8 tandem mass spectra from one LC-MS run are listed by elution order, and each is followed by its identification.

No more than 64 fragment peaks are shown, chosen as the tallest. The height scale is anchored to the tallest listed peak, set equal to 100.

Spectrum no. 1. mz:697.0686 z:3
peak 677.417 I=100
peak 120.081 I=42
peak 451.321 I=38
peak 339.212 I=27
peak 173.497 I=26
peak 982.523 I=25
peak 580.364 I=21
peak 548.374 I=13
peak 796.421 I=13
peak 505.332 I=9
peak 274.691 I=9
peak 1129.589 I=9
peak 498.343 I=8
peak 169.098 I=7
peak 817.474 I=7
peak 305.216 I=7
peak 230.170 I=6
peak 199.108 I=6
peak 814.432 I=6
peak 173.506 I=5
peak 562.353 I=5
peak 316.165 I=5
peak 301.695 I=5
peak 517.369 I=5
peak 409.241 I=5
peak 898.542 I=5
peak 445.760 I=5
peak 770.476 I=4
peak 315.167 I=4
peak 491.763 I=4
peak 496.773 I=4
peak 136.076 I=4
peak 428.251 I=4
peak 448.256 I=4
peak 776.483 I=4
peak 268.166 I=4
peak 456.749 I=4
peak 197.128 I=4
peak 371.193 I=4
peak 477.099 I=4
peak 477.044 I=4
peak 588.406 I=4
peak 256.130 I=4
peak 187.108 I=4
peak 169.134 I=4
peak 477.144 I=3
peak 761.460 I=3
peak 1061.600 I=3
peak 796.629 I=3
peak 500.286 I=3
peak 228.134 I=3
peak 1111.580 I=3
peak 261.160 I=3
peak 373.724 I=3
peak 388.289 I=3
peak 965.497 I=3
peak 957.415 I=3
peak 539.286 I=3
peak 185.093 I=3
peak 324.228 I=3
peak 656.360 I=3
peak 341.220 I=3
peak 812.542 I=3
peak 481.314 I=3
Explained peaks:
immonium F 120.081
b2-18 169.098
internal-VP-28 169.134
internal-SP 185.093
b2 187.108
internal-VP 197.128
internal-VQ 228.134
internal-ASP 256.130
internal-FL 261.160
b3-18 268.166
tag ion 305.216
internal-SVQ 315.167
internal-PAF 316.165
y3(2+) 339.212
internal-VQL 341.220
internal-QLE 371.193
internal-SVQL 428.251
y1 451.321
internal-PAFLA 500.286
y2-18 562.353
y2 580.364
b6 656.360
y3 677.417
y4 776.483
b8-18 796.421
b8 814.432
b10-17 965.497
b10 982.523
b11-18 1111.580
b11 1129.589
Sequences that fit:
1. VSVQLEASPAFLAVPEK[TMTpro] (0.99)
Calculated monoisotopic mass: 2088.1791 Da
Explained intensity: 66%
Source protein: Alpha-2-macroglobulin (A2M, Q7SIH1)
Position in protein: 826-842
Stretches of unproven order: V1-S2, V3-E6, A7-S8, P9-A10, L12-A13

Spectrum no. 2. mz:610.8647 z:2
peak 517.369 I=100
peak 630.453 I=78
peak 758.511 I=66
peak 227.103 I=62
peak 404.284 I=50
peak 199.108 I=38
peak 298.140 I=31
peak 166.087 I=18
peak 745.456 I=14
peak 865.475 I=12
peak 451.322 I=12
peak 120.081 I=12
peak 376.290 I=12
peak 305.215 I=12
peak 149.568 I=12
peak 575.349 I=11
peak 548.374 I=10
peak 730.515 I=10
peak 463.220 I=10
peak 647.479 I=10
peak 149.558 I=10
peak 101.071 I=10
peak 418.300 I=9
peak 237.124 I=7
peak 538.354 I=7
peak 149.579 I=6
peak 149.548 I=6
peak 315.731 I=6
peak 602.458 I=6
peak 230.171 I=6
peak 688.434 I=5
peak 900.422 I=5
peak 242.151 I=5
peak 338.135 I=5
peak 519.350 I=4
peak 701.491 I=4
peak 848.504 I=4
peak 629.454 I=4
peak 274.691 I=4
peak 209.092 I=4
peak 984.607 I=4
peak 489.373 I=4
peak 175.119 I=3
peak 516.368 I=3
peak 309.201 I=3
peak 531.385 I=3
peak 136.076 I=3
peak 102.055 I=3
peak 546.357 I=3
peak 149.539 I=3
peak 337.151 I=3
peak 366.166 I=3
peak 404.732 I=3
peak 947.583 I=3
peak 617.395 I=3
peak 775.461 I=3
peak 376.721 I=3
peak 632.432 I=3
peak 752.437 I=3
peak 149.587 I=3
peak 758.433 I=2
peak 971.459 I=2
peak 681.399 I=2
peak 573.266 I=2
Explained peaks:
immonium Q 101.071
immonium E 102.055
immonium F 120.081
y1 166.087
internal-PE-28 199.108
internal-PE-18 209.092
internal-PE 227.103
y2 237.124
internal-IQ 242.151
internal-PEA 298.140
tag ion 305.215
y3 366.166
a1 376.290
b1 404.284
y4 463.220
a2 489.373
b2 517.369
y5-18 573.266
a3 602.458
b3 630.453
a4 730.515
b4 758.511
b6 984.607
Sequences that fit:
1. [TMTpro]-VLIQPEAF (0.99)
Calculated monoisotopic mass: 1219.7137 Da
Explained intensity: 71%
Source protein: Protein PML (Pml, Q60953)
Position in protein: 648-655
Stretches of unproven order: none

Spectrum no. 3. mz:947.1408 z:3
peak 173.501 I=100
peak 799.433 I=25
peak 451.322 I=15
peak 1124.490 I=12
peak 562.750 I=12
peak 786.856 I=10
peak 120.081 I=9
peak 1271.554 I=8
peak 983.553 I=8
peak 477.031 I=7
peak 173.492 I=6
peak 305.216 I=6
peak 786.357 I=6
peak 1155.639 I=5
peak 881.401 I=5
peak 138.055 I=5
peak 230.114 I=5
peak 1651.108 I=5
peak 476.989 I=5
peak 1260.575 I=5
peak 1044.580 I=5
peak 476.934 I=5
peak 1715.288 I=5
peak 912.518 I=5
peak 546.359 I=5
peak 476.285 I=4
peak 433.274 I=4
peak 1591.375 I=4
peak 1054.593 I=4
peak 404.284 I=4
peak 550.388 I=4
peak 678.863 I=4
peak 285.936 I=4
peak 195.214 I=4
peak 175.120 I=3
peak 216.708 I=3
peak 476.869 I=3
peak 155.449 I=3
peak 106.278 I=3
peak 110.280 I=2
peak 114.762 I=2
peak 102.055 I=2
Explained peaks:
immonium E 102.055
immonium F 120.081
y1 175.120
tag ion 305.216
b1 404.284
y4 476.285
y7 799.433
b5 881.401
y8 912.518
y9 983.553
y10 1054.593
b7 1124.490
y11 1155.639
b8 1271.554
Sequences that fit:
1. [TMTpro]-VN[Deamidated]C[Carbamidomethyl]SDNEFTQALTAAIPPESLTR (0.90)
Calculated monoisotopic mass: 2838.4030 Da
Explained intensity: 30%
Source protein: MICOS complex subunit Mic60 (Immt, Q8CAQ8)
Position in protein: 600-622
Stretches of unproven order: N2-D5, N6-E7, T9-L12, P17-E19, S20-T22

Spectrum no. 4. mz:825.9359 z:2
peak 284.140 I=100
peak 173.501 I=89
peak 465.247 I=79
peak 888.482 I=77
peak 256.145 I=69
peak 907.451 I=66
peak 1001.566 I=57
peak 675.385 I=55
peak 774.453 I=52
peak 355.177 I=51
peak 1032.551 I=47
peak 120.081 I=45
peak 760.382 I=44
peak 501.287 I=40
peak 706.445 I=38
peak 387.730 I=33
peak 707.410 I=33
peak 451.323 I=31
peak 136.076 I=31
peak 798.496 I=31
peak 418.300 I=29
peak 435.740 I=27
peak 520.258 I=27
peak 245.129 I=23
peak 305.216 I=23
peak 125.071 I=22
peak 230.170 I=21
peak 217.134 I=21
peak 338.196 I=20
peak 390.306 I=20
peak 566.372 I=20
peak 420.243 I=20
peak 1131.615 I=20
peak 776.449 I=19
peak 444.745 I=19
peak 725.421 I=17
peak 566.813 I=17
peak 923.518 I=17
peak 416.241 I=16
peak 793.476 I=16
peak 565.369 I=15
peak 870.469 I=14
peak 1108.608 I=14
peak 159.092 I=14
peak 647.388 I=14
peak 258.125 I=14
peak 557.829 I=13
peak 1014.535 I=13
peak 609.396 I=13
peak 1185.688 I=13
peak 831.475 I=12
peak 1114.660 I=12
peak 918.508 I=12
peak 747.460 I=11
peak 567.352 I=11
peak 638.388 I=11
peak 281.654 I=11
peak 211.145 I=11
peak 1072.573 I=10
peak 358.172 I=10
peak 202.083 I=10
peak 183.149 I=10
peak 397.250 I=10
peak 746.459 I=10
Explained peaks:
immonium F 120.081
immonium W 159.092
tag ion 305.216
internal-PWA 355.177
internal-VGSN 358.172
b1 465.247
y4 520.258
a3 647.388
b3 675.385
a4 746.459
b4 774.453
b5 831.475
b6 918.508
b7-18 1014.535
b7 1032.551
b8 1131.615
Sequences that fit:
1. [TMTpro]-C[Carbamidomethyl]PLVGSNVPWAF (0.99)
Calculated monoisotopic mass: 1649.8560 Da
Explained intensity: 27%
Stretches of unproven order: P2-L3, P9-F12

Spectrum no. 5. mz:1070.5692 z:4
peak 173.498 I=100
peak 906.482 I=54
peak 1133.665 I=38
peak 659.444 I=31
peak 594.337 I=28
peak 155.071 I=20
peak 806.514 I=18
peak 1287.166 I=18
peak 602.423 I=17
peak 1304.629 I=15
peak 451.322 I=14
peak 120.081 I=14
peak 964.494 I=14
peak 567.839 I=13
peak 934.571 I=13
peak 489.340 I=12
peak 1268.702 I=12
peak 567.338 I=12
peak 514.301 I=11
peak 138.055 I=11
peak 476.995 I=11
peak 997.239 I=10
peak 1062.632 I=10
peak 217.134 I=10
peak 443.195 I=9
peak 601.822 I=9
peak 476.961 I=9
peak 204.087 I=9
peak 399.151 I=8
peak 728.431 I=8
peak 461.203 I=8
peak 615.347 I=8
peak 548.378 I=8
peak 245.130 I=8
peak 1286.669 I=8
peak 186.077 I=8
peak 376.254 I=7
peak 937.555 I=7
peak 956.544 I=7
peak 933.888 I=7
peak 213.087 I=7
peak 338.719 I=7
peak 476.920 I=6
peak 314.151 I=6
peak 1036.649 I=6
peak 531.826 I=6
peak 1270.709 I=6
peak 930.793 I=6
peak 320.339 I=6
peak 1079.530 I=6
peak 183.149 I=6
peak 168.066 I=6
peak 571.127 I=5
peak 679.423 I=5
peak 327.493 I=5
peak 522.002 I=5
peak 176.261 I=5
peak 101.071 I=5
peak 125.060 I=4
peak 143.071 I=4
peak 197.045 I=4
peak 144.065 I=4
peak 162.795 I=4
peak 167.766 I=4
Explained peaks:
immonium Q 101.071
immonium F 120.081
b1 376.254
internal-PDAD 399.151
internal-PFSE 461.203
b2 489.340
y6 594.337
b3 602.423
b4 659.444
b5 806.514
y9 906.482
b6 934.571
b7 1062.632
b8 1133.665
y25(2+) 1286.669
y25(2+) 13C 1287.166
y13 1304.629
Sequences that fit:
1. [TMTpro]-ALIGFQQAPFSELPPPIHVLQESGLPDADPSQPPGAPR as its M+1 isotope (0.85)
Calculated monoisotopic mass: 4277.2445 Da
Explained intensity: 40%
Source protein: PHD and RING finger domain-containing protein 1 (Phrf1, A6H619)
Position in protein: 1451-1488
Stretches of unproven order: P9-L13, P14-L25, P26-D29, P30-Q32, P33-R38

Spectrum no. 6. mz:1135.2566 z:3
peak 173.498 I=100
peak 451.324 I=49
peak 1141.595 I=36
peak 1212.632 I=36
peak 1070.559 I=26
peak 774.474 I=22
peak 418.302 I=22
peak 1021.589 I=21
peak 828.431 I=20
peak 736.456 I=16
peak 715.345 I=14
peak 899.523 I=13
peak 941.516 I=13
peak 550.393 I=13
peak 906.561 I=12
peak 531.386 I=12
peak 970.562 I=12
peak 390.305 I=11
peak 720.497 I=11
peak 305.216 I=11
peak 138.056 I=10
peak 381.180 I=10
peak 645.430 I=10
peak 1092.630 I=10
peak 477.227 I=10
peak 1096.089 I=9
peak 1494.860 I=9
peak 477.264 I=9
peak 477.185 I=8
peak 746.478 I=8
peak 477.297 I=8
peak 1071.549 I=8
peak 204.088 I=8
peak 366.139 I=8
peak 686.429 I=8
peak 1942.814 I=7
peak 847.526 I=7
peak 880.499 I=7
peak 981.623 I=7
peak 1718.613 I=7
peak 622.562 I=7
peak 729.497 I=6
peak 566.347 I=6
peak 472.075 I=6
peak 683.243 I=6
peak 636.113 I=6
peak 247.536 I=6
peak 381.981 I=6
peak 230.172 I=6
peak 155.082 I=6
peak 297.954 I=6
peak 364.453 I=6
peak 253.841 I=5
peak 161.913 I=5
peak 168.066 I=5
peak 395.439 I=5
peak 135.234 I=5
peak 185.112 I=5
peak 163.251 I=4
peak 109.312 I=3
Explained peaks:
tag ion 305.216
internal-PGPE 381.180
y1 451.324
y2 550.393
b3 715.345
y4 720.497
b4 828.431
y6 906.561
b5 941.516
y7 1021.589
b6 1070.559
y8 1092.630
y19(2+) 1096.089
b7 1141.595
b8 1212.632
Sequences that fit:
1. [TMTpro]-SYC[Carbamidomethyl]LLEAAPGPEGFGLC[Carbamidomethyl]ALAN[Deamidated]GEGLVK[TMTpro] as its M+1 isotope (0.90)
Calculated monoisotopic mass: 3401.7496 Da
Explained intensity: 39%
Source protein: tRNA (34-2'-O)-methyltransferase regulator WDR6 (Wdr6, Q99ME2)
Position in protein: 392-418
Stretches of unproven order: S1-C3, P9-L19, G22-E23, G24-L25

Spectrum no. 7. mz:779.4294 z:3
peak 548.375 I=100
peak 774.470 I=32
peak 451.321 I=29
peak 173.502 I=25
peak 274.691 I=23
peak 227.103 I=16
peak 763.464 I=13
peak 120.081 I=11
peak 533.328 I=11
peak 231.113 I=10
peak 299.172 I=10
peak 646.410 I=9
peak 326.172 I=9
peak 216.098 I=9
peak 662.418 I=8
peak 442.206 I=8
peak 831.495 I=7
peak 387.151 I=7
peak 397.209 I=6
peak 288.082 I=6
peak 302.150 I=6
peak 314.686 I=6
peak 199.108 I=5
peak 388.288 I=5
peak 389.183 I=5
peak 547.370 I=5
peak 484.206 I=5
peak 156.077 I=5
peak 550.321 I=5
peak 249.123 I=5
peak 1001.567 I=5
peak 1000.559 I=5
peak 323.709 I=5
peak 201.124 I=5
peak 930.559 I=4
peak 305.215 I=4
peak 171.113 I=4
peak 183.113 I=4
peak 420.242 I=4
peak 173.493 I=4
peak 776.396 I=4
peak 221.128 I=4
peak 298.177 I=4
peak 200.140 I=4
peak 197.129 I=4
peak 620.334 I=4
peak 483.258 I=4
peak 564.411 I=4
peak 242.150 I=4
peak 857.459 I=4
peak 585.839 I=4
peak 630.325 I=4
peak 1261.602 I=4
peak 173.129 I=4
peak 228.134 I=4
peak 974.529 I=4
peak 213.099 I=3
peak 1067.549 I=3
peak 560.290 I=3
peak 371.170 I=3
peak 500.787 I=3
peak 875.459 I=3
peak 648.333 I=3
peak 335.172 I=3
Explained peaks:
y1 156.077
y2 213.099
tag ion 305.215
y4 371.170
b1 420.242
y5 442.206
b2 533.328
b3 646.410
b4 774.470
b6 1000.559
b6 13C 1001.567
y11 1067.549
Sequences that fit:
1. [TMTpro]-DLLQPEVAVALLEAQAGTGH (0.99)
Calculated monoisotopic mass: 2335.2708 Da
Explained intensity: 18%
Source protein: Plectin (Plec, Q9QXS1)
Position in protein: 3191-3210
Stretches of unproven order: P5-E6, V7-V9, A10-Q15, G17-T18

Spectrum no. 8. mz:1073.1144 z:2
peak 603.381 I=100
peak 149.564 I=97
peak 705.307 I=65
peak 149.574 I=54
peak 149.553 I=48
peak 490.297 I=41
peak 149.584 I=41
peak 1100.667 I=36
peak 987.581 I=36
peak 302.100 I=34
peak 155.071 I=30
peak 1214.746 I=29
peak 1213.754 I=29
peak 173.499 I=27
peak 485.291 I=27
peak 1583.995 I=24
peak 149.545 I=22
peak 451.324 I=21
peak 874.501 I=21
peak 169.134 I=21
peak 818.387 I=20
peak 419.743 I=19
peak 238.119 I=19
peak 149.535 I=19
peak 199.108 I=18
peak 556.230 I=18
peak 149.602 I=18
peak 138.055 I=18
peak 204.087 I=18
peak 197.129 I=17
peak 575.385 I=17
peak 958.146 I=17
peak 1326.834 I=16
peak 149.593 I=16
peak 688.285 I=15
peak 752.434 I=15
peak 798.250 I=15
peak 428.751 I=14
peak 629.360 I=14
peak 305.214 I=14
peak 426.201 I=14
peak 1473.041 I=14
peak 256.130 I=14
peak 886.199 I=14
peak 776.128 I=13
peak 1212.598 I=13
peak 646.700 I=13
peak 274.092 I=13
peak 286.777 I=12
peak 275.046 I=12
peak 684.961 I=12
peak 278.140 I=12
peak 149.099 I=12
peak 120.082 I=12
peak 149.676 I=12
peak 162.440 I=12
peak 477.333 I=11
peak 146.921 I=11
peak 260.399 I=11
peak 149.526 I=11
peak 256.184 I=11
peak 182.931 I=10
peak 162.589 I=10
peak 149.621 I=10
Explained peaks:
internal-PTG-18 238.119
internal-PTG 256.130
tag ion 305.214
b2 490.297
a3 575.385
b3 603.381
y7-17 688.285
y7 705.307
y8 818.387
b6 874.501
b7 987.581
b8 1100.667
b9 1213.754
b10 1326.834
Sequences that fit:
1. [TMTpro]-GQIPSSLLLLLPTGSTEN as its M+1 isotope (0.90)
Calculated monoisotopic mass: 2143.2061 Da
Explained intensity: 31%
Source protein: Ataxin 2 (Atxn2, F6U2C2)
Position in protein: 912-929
Stretches of unproven order: G1-Q2, P4-S6, P12-N18

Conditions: Source species: Mus musculus. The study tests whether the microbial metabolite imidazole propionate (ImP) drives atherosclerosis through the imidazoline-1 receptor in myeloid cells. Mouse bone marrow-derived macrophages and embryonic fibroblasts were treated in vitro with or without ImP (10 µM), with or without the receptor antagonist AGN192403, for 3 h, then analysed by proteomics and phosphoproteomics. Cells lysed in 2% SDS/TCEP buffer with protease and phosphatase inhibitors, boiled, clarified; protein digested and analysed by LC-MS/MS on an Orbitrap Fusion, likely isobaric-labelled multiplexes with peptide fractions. The proteins had been digested by trypsin. The spectra come from Orbitrap Fusion, and fragmentation was by HCD.